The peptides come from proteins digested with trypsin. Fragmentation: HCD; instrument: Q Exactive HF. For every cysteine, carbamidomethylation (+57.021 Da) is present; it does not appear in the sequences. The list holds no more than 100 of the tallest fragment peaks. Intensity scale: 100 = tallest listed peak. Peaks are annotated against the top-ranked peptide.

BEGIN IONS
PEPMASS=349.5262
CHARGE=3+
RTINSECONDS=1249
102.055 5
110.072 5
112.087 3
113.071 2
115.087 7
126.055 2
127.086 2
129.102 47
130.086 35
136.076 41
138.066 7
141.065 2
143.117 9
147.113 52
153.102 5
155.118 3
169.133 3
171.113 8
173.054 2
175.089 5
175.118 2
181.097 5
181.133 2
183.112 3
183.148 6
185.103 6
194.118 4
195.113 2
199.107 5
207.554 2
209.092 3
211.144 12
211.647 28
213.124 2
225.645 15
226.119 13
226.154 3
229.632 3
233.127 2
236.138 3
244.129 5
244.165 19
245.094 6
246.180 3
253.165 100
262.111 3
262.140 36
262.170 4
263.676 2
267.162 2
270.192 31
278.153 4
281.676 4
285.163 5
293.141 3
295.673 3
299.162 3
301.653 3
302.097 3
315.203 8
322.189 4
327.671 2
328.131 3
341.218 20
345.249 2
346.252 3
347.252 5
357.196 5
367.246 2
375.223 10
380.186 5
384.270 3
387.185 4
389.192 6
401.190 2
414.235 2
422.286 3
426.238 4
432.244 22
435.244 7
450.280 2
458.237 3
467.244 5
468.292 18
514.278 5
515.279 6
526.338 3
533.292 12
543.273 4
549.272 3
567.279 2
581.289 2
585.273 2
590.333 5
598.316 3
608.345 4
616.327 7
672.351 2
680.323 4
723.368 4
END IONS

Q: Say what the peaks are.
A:
y1	147.113
y2	262.140
y3	375.223
y4	432.244
y5	533.292
y6	680.323
y7++	389.192
y8++	467.244
b2	270.192
b3	367.246
b4	514.278
b6	672.351
y1-H2O	129.102
y1-NH3	130.086
y2-H2O	244.129
y4-H2O	414.235
y5-H2O	515.279
y6-CH4SO	616.327
y7-CH4SO++	357.196
y7-H2O++	380.186
y8-CH4SO++	435.244
y8-H2O++	458.237
b2-NH3	253.165
b2-NH3++	127.086
b3-H2O++	175.118
b4-CH4SO	450.280
b5-H2O++	299.162
b6-H2O++	327.671
int(GL-CO)	143.117
int(GL)	171.113
int(PM(+15.99))	245.094
int(TGLD)	387.185
imm. R-NH3	112.087

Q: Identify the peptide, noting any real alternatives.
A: LRPM(+15.99)TGLDK
ID confidence: 0.99

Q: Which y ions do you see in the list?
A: y1, y2, y3, y4, y5, y6, y7 and y8.

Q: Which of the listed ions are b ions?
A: b2, b3, b4 and b6.

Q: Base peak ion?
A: What appears at m/z 253.165 is b2-NH3, namely the first 2 residues (LR), charge 1+ after loss of ammonia.